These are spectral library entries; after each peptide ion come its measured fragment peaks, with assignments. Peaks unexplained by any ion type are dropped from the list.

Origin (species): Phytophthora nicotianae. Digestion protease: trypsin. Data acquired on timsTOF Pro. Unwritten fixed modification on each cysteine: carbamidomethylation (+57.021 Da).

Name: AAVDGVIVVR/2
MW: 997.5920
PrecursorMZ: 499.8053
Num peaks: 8
272.126 21 int VDG
486.342 191 y4
585.413 89 y5
642.434 446 y6
739.447 11 y7-H2O
757.461 999 y7
838.514 23 y8-H2O
856.531 355 y8
Est. probability: 99%